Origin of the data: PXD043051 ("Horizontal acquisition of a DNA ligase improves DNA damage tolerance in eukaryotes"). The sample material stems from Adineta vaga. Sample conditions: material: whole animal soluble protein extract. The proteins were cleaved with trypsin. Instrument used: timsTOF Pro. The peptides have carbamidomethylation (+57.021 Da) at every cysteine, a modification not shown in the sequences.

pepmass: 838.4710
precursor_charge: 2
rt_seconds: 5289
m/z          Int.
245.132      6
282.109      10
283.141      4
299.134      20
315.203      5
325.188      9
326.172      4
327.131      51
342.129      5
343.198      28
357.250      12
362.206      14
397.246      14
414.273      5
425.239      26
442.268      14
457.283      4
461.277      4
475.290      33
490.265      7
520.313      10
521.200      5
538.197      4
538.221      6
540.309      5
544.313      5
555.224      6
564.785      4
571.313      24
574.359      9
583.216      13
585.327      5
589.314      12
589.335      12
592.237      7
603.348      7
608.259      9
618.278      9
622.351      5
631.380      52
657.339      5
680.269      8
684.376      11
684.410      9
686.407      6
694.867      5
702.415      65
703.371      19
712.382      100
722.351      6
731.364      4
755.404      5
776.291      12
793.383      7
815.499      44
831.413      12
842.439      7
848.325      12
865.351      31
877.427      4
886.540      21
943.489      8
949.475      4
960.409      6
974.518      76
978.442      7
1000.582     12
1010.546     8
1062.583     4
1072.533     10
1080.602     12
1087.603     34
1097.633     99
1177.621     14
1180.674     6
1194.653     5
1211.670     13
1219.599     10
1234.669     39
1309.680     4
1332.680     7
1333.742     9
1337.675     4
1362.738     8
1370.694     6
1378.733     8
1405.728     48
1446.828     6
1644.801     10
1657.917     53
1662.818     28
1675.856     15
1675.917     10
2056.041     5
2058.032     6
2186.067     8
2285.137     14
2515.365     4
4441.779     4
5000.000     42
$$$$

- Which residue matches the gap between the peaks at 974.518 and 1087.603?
  The spacing comes out at 113.085. That corresponds to leucine or isoleucine (L/I), residue mass 113.084.

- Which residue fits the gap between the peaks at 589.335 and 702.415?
  The peaks are 113.080 apart, matching leucine or isoleucine (L/I) with residue mass 113.084.

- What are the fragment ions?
  315.203 a(3), 325.188 b(3)-H2O, 326.172 b(3)-NH3, 342.129 int PED, 343.198 b(3), 357.250 y(3), 414.273 a(4), 425.239 b(4)-NH3, 442.268 b(4), 461.277 int TLVF, 520.313 y(4), 589.335 b(5), 618.278 int PEDIY, 684.410 b(6)-H2O, 702.415 b(6), 974.518 y(8), 1087.603 y(9), 1234.669 y(10), 1333.742 y(11), 1446.828 y(12)

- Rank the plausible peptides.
  QTLVFLPEDIYPLK - 0.99
Probable co-eluting peptide: MLVLFETSAGYAVFK, 2+, precursor 838.45. Ions: 245.132 b(2), 457.283 b(4), 684.376 y(6), 842.439 y(8), 943.489 y(9), 1072.533 y(10), 1219.599 y(11), 1332.680 y(12)